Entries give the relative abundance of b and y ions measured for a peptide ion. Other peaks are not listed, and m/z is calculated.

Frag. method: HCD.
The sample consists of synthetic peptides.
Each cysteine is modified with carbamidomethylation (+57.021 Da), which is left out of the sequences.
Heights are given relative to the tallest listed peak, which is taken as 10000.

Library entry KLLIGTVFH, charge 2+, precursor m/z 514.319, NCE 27
156.077 (rel. 10000) (y1)
242.186 (rel. 3038) (b2)
303.145 (rel. 4051) (y2)
355.270 (rel. 2531) (b3)
402.214 (rel. 633) (y3)
468.354 (rel. 2404) (b4)
503.261 (rel. 633) (y4)
525.376 (rel. 253) (b5)
560.283 (rel. 5442) (y5)
626.424 (rel. 253) (b6)
673.367 (rel. 3544) (y6)
725.492 (rel. 886) (b7)
786.451 (rel. 5949) (y7)
872.560 (rel. 2279) (b8)
899.535 (rel. 3038) (y8)

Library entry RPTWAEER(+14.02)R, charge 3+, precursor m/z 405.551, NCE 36
173.121 (rel. 5400) (y2(2+))
175.119 (rel. 7998) (y1)
237.643 (rel. 10000) (y3(2+))
254.161 (rel. 3000) (b2)
337.683 (rel. 900) (y5(2+))
345.236 (rel. 900) (y2)
355.209 (rel. 2100) (b3)
430.722 (rel. 1600) (y6(2+))
481.246 (rel. 3000) (y7(2+))
520.767 (rel. 1400) (b8(2+))
529.773 (rel. 9600) (y8(2+))
541.288 (rel. 2400) (b4)
603.321 (rel. 500) (y4)
612.325 (rel. 1700) (b5)
674.358 (rel. 900) (y5)
741.368 (rel. 2000) (b6)
870.410 (rel. 1100) (b7)

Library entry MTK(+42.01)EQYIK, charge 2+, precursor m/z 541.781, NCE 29
147.113 (rel. 5698) (y1)
233.095 (rel. 3000) (b2)
260.197 (rel. 1600) (y2)
403.201 (rel. 800) (b3)
423.260 (rel. 1400) (y3)
425.737 (rel. 2700) (y6(2+))
476.261 (rel. 5400) (y7(2+))
532.244 (rel. 400) (b4)
551.319 (rel. 1899) (y4)
660.302 (rel. 700) (b5)
680.361 (rel. 6299) (y5)
823.365 (rel. 900) (b6)
850.467 (rel. 10000) (y6)
936.450 (rel. 1200) (b7)
951.515 (rel. 8198) (y7)

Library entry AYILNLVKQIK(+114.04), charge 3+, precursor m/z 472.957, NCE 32
235.108 (rel. 10000) (b2)
261.156 (rel. 9102) (y1)
348.192 (rel. 1500) (b3)
374.240 (rel. 3101) (y2)
421.777 (rel. 1400) (y6(2+))
502.298 (rel. 900) (y3)
630.393 (rel. 7700) (y4)
688.403 (rel. 900) (b6)
729.462 (rel. 7002) (y5)
842.546 (rel. 4500) (y6)
956.589 (rel. 6201) (y7)
1069.673 (rel. 2200) (y8)

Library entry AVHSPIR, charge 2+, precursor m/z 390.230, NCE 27
171.113 (rel. 500) (b2)
175.119 (rel. 1100) (y1)
305.177 (rel. 10000) (y5(2+))
308.172 (rel. 1500) (b3)
354.711 (rel. 800) (y6(2+))
385.256 (rel. 2500) (y3)
395.204 (rel. 300) (b4)
472.288 (rel. 5801) (y4)
609.347 (rel. 3799) (y5)

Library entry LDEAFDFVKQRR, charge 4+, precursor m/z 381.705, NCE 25
175.119 (rel. 400) (y1)
229.118 (rel. 1100) (b2)
278.508 (rel. 500) (y6(3+))
294.190 (rel. 600) (y4(2+))
316.851 (rel. 200) (y7(3+))
343.725 (rel. 1200) (y5(2+))
358.161 (rel. 300) (b3)
365.873 (rel. 800) (y8(3+))
389.552 (rel. 500) (y9(3+))
417.259 (rel. 4800) (y6(2+))
429.198 (rel. 400) (b4)
470.909 (rel. 600) (y11(3+))
474.772 (rel. 5801) (y7(2+))
548.307 (rel. 6299) (y8(2+))
583.825 (rel. 10000) (y9(2+))
648.346 (rel. 300) (y10(2+))